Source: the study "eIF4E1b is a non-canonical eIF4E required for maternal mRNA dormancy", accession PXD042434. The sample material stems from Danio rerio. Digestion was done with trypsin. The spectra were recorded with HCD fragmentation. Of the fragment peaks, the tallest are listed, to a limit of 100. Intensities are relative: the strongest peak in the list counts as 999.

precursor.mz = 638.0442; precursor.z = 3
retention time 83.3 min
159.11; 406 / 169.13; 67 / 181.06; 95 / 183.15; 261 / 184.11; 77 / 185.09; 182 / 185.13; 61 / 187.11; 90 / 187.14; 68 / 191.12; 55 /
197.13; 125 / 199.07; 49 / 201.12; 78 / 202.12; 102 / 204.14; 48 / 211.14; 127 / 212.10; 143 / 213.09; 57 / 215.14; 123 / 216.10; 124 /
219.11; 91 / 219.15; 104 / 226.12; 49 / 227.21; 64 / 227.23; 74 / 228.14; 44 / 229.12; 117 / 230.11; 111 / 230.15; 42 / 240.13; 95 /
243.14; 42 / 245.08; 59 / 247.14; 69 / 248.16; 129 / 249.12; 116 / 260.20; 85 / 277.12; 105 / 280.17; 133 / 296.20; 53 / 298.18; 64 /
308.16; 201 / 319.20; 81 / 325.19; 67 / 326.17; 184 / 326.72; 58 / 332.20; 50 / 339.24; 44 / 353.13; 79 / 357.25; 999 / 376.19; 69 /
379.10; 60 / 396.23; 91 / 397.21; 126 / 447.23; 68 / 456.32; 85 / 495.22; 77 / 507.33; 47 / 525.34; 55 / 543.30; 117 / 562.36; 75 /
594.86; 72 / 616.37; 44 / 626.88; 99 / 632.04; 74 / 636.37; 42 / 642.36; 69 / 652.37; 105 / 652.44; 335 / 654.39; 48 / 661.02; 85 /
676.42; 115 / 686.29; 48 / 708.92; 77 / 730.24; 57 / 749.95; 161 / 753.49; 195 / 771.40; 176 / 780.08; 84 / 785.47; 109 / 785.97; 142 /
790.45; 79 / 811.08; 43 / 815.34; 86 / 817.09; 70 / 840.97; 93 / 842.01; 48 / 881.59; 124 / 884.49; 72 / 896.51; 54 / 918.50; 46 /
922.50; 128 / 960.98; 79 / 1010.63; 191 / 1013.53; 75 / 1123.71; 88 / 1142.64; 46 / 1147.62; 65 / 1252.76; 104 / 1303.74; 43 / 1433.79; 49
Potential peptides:
  QTLAFVEIEKTPVVPIK (99%)
Mods: none; Theoretical neutral mass: 1911.1081 Da; Precursor mass error: +1.4 ppm; Intensity explained: 62%; Bond coverage: 13 of 16; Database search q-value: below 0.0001; Precursor neutral mass: 1911.111 Da; Order taken from the database: Q1-T2, P12-V13, I16-K17
Explained peaks: 169.13 is int PV-CO | 183.15 is int PI-CO | 185.13 is int LA | 187.14 is int TL-CO | 191.12 is int AF-CO | 197.13 is int PV | 201.12 is int VE-CO | 202.12 is a2 | 211.14 is int PI | 212.10 is b2-H2O | 213.09 is b2-NH3 | 215.14 is int TL | 219.11 is int AF | 219.15 is int FV-CO | 229.12 is int VE | 230.11 is b2 | 230.15 is int KT | 243.14 is int EI | 247.14 is int FV | 260.20 is y2 | 280.17 is int TPV-H2O | 296.20 is int PVV | 298.18 is int TPV | 325.19 is b3-H2O | 326.17 is b3-NH3 | 326.72 is y6^2 | 332.20 is int LAF | 339.24 is y3-H2O | 357.25 is y3 | 376.19 is int FVE | 396.23 is b4-H2O | 397.21 is b4-NH3 | 447.23 is int AFVE | 456.32 is y4 | 543.30 is b5-H2O | 562.36 is y10^2 | 626.88 is y11^2 | 632.04 is precursor-H2O^3 | 642.36 is b6-H2O | 652.44 is y6 | 676.42 is y12^2 | 749.95 is y13^2 | 753.49 is y7 | 771.40 is b7-H2O | 785.47 is y14^2 | 785.97 is y14^2 iso1 | 842.01 is y15^2 | 881.59 is y8 | 884.49 is b8-H2O | 1010.63 is y9 | 1013.53 is b9-H2O | 1123.71 is y10 | 1252.76 is y11